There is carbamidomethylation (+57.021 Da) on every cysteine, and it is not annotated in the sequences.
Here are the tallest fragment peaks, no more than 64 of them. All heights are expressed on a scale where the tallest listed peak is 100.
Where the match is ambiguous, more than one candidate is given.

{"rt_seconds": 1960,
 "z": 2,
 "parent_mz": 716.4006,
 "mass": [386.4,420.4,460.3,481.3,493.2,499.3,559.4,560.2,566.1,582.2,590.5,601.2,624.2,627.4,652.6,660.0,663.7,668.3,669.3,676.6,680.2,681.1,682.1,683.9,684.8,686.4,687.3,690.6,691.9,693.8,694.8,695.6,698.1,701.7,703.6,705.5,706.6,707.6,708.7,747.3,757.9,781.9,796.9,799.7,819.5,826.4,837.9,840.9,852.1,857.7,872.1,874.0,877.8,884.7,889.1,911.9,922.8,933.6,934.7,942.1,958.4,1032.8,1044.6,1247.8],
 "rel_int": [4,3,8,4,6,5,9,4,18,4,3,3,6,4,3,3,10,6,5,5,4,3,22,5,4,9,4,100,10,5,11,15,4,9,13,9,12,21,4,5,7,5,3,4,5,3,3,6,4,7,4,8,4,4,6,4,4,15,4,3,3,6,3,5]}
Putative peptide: AISGAVNFIVAVDR
Certainty: 90%
Modified residues: none
Theoretical neutral mass: 1430.7882 Da
Mass error: -1.1 ppm
Intensity explained: 17%
Source protein: Type I restriction enzyme endonuclease subunit (B2M23_14885, A0AAC9QW72)
Residues: 728-741
Precursor neutral mass: 1430.787 Da
Residues the ladder does not order: A1-I2, S3-A5, F8-I9, A11-R14
Peak labels: precursor-H2O(2+) = 707.6, y8 = 933.6, y5 = 559.4, y4 = 460.3, y9 = 1032.8, b6 = 499.3, y7 = 819.5, y12 = 1247.8, y8 13C = 934.7, y5 13C = 560.2, b6-H2O = 481.3

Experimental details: The biological material was derived from Eubacterium limosum. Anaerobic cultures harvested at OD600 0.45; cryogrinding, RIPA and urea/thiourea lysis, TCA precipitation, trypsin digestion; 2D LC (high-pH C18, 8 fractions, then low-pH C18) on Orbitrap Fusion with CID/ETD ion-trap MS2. Digestion protease: trypsin. Analysis was carried out on Orbitrap Fusion. Fragment m/z values are accurate only to about 0.5.